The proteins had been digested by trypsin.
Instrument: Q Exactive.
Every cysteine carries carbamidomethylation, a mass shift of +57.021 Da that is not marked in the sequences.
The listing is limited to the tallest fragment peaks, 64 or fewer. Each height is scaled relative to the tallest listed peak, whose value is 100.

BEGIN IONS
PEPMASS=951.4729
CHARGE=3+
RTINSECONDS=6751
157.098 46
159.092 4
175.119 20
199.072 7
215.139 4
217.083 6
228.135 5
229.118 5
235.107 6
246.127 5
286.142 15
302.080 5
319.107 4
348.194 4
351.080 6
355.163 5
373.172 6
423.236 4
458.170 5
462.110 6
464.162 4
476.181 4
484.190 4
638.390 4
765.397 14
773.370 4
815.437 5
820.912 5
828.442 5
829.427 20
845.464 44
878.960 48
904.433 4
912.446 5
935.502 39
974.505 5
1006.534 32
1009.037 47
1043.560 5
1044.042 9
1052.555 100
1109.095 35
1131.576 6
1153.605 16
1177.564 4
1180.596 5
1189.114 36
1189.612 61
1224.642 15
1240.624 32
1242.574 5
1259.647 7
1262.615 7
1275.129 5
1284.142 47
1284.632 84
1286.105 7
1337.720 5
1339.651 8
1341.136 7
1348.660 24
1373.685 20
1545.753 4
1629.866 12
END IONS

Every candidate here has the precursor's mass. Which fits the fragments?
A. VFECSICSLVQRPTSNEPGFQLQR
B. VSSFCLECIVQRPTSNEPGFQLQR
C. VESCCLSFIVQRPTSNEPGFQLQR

Answer C: VESCCLSFIVQRPTSNEPGFQLQR. Matched fragment ions of the b and y series: 10 for A, 10 for B and 16 for C.

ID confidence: confident
Fragment annotation:
175.119	y(1)
199.072	ES-18 internal
217.083	ES internal
228.135	VQ internal
229.118	b(2)
235.107	SF internal
286.142	PTS internal
348.194	LSF internal
423.236	y(7)^2
458.170	b(4)-18
476.181	b(4)
765.397	y(13)^2
820.912	y(14)-17^2
828.442	y(7)-17
829.427	y(14)^2
845.464	y(7)
878.960	y(15)^2
935.502	y(16)^2
974.505	y(8)
1009.037	y(17)^2
1044.042	y(18)-17^2
1052.555	y(18)^2
1109.095	y(19)^2
1180.596	y(20)-17^2
1189.114	y(20)^2
1189.612	y(20)^2 isotope
1339.651	b(23)^2
1373.685	y(12)